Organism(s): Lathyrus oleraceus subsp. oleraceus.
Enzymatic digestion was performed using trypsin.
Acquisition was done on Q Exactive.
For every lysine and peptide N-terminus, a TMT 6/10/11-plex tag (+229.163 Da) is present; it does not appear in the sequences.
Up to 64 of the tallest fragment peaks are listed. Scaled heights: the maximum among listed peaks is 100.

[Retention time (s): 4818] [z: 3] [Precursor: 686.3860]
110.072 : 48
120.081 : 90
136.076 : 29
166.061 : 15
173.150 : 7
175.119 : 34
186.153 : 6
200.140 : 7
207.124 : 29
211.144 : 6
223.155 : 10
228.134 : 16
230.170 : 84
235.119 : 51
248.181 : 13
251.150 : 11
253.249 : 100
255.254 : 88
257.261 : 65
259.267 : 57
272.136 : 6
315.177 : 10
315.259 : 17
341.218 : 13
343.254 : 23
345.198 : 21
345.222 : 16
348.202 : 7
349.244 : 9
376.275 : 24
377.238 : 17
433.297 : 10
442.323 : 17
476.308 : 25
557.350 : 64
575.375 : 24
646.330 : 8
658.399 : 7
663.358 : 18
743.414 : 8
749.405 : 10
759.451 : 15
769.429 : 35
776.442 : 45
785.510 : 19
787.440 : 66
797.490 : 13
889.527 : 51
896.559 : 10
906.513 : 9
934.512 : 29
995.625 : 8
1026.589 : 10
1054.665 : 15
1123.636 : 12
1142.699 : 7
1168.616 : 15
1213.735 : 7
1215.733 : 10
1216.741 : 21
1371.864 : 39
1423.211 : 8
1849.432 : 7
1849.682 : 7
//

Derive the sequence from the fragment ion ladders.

The precursor m/z of 686.3860 at charge 3+ translates to a neutral mass of 2056.136 Da.

y ions, from the C-terminus, starting at water plus a proton (19.018):
y1 175.119: +156.101 = R
y 663.358: +488.239 = a gap, not read here
y 776.442: +113.084 = L/I
y 889.527: +113.085 = L/I
y 1026.589: +137.062 = H
y 1123.636: +97.047 = P
The gap from the last y ion to the whole peptide (MH+) is 933.51, which corresponds to a gap, not read here

Reading the b ions from the N-terminus, with a proton (1.007) as the start:
b1 343.254: +342.247 = L/I with the terminal +229.16
b2 442.323: +99.069 = V
b3 557.350: +115.027 = D
b5 787.440: +230.090 = tentatively E + T, or M + V, order unknown
b6 934.512: +147.072 = F
b8 1168.616: +234.104 = tentatively A + Y, or F + S, or H + P, order unknown

From these steps alone: LVD(230.090 Da)FPHLL(488.239 Da)R. Leu and Ile weigh the same, so both are written L.

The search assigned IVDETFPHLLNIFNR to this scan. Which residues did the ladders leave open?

The gap of 230.090 is ET, calculated 230.090.
The gap of 488.239 is NIFN, calculated 488.238.
Calculated mass 2056.131 Da; observed 2056.136 Da.

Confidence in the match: 98%
Peaks accounted for:
* 110.072 = immonium H
* 120.081 = immonium F
* 175.119 = y1
* 230.170 = tag ion
* 272.136 = y2-NH3
* 315.259 = a1
* 341.218 = int. LLN
* 343.254 = b1
* 348.202 = int. PHL
* 442.323 = b2
* 557.350 = b3
* 646.330 = y5-NH3
* 663.358 = y5
* 769.429 = b5-H2O
* 776.442 = y6
* 787.440 = b5
* 889.527 = y7
* 906.513 = a6
* 934.512 = b6
* 1026.589 = y8
* 1123.636 = y9
* 1168.616 = b8